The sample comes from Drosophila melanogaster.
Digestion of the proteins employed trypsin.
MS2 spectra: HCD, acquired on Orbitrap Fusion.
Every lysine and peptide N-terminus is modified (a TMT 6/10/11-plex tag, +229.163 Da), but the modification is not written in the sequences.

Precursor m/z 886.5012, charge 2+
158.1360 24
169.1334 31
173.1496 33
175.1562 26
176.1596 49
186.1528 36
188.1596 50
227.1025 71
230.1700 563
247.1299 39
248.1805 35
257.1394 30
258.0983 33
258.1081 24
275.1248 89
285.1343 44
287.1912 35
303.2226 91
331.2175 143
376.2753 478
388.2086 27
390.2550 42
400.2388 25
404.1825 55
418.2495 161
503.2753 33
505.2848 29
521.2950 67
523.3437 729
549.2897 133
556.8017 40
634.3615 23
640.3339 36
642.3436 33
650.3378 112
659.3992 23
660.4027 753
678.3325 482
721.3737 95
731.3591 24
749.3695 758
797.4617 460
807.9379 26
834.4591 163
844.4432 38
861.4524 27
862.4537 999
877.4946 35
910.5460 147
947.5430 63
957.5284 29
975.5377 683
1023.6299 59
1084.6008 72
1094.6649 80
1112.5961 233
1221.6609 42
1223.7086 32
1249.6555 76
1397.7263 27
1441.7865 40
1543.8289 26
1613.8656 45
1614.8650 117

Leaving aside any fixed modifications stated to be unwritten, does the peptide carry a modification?
No.

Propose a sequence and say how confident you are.
1) TSMEALIHHFK	confident

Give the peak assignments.
b6 862.4537 | b5 749.3695 | y3 660.4027 | y2 523.3437 | b7 975.5377 | intact tag 230.1700 | b4 678.3325 | y1 376.2753 | y4 797.4617 | b8 1112.5961 | a6 834.4591 | b2 418.2495 | y5 910.5460 | b1 331.2175 | b3 549.2897 | a4 650.3378 | a5 721.3737 | a1 303.2226 | HH internal 275.1248 | y7 1094.6649 | b9 1249.6555 | a8 1084.6008 | a3 521.2950 | a7 947.5430 | y6 1023.6299 | HF internal 285.1343 | a9 1221.6609 | a2 390.2550 | y10 1441.7865 | b8(2+) 556.8017 | HH-28 internal 247.1299 | b6-18 844.4432 | prec-18(2+) 877.4946 | y8 1223.7086 | HF-28 internal 257.1394 | b7-18 957.5284 | IHH internal 388.2086 | b2-18 400.2388 | b5-18 731.3591

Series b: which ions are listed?
b1, b2, b3, b4, b5, b6, b7, b8 and b9.

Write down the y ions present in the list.
y1, y2, y3, y4, y5, y6, y7, y8 and y10.

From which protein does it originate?
Complex I-49kD (ND-49, Q9V4E0), residues 378 to 388.